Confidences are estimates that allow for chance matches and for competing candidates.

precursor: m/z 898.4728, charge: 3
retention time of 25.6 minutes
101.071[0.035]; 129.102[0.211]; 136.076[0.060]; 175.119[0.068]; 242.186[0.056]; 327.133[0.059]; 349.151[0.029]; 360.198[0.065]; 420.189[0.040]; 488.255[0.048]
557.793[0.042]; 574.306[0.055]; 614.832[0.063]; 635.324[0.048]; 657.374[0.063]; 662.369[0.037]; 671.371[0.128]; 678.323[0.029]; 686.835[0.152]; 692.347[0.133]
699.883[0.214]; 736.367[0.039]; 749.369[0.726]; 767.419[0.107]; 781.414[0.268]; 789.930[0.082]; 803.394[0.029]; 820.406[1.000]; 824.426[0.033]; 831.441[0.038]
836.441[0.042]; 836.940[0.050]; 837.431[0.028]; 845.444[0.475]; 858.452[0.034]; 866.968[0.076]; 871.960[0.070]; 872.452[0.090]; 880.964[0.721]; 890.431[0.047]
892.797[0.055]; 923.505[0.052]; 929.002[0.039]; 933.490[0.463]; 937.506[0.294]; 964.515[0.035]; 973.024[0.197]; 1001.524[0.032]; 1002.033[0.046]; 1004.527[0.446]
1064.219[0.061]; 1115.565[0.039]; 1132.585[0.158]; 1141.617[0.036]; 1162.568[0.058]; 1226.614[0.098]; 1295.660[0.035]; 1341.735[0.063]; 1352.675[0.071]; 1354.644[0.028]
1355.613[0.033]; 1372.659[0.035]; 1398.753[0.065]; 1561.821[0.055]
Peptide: LKKIDREEESLGYQAIAGGFQGQR
How sure: 0.99
Monoisotopic mass: 2692.3933 Da; Error: +1.2 ppm; Matched intensity: 82%; Backbone bonds with an ion: 16 of 23; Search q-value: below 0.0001; From protein: L-fucose isomerase (fucI, B2UN39); Protein positions: 279-302; Residues the ladder does not order: L1-K2, I4-E9, G22-Q23
Peak identities:
101.071[0.035] <immonium Q>; 129.102[0.211] <?>; 136.076[0.060] <immonium Y>; 175.119[0.068] <y1>; 242.186[0.056] <b2>; 327.133[0.059] <?>; 349.151[0.029] <internal-GYQ>; 360.198[0.065] <y3>; 420.189[0.040] <internal-GYQA>; 488.255[0.048] <y4>
557.793[0.042] <?>; 574.306[0.055] <?>; 614.832[0.063] <b10 2+>; 635.324[0.048] <y5>; 657.374[0.063] <?>; 662.369[0.037] <b11-H2O 2+>; 671.371[0.128] <b11 2+>; 678.323[0.029] <?>; 686.835[0.152] <?>; 692.347[0.133] <y6>
699.883[0.214] <b12 2+>; 736.367[0.039] <?>; 749.369[0.726] <y7>; 767.419[0.107] <?>; 781.414[0.268] <b13 2+>; 789.930[0.082] <?>; 803.394[0.029] <?>; 820.406[1.000] <y8>; 824.426[0.033] <?>; 831.441[0.038] <?>
836.441[0.042] <b14-H2O 2+>; 836.940[0.050] <b14-H2O 2+ isotope>; 837.431[0.028] <?>; 845.444[0.475] <b14 2+>; 858.452[0.034] <?>; 866.968[0.076] <?>; 871.960[0.070] <b15-H2O 2+>; 872.452[0.090] <b15-NH3 2+>; 880.964[0.721] <b15 2+>; 890.431[0.047] <?>
892.797[0.055] <precursor-NH3 3+>; 923.505[0.052] <?>; 929.002[0.039] <?>; 933.490[0.463] <y9>; 937.506[0.294] <b16 2+>; 964.515[0.035] <b17-NH3 2+>; 973.024[0.197] <b17 2+>; 1001.524[0.032] <?>; 1002.033[0.046] <?>; 1004.527[0.446] <y10>
1064.219[0.061] <?>; 1115.565[0.039] <y11-NH3>; 1132.585[0.158] <y11>; 1141.617[0.036] <b9>; 1162.568[0.058] <y21 2+>; 1226.614[0.098] <y22 2+>; 1295.660[0.035] <y12>; 1341.735[0.063] <b11>; 1352.675[0.071] <y13>; 1354.644[0.028] <?>
1355.613[0.033] <?>; 1372.659[0.035] <?>; 1398.753[0.065] <b12>; 1561.821[0.055] <b13>

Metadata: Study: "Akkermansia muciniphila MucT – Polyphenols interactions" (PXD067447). Taxonomy: Akkermansia muciniphila ATCC BAA-835. Sample conditions: strain: MucT (ATCC BAA-835); material: cells; medium: basal medium; treatment: vehicle control; time: 21 h. The proteins had been digested by trypsin. Acquired on Orbitrap Exploris 480 with HCD.